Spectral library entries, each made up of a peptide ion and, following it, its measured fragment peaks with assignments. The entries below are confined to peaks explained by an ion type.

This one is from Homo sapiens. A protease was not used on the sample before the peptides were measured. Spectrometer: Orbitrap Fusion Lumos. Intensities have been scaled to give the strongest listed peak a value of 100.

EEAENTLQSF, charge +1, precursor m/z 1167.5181
330.129	28	b3
363.166	28	y3-H2O
381.176	56	y3
459.170	28	b4
573.214	24	b5
656.249	100	b6-H2O
674.261	73	b6
769.338	81	b7-H2O
787.351	67	b7
915.404	40	b8
Chance of being right: 99%

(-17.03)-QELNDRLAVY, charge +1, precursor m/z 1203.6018
228.133	12	internal LN
230.077	6	internal ND
343.160	10	internal LND
354.166	13	b3
468.210	8	b4
565.224	8	b5-H2O
583.234	30	b5
604.342	9	y5-NH3
621.371	100	y5
711.341	16	a6
722.311	38	b6-NH3
736.401	14	y6
739.335	40	b6
835.390	33	b7-NH3
850.445	8	y7
895.464	13	a8
906.428	13	b8-NH3
923.456	34	b8
963.523	33	y8
994.527	58	a9
1022.520	46	b9
1186.572	18	p-NH3
Chance of being right: 99%

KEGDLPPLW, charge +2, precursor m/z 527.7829
159.091	7	W immonium
205.097	41	y1
315.165	5	b3
318.181	4	y2
415.232	6	y3
512.286	22	y4
543.275	43	b5
640.328	58	b6
737.383	20	b7
822.468	16	a8
850.464	100	b8
Chance of being right: 99%

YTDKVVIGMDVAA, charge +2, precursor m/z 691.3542
136.076	8	Y immonium
161.092	11	y2
237.123	3	a2
265.118	4	b2
304.095	10	internal GMD
403.164	3	internal GMDV
417.180	7	internal IGMD
508.239	3	b4
552.773	4	b10-H2O^2+
589.298	2	b5-H2O
607.307	9	b5
706.376	20	b6
819.461	26	b7
876.488	8	b8
1007.518	11	b9
1122.547	100	b10
1221.614	8	b11
Chance of being right: 99%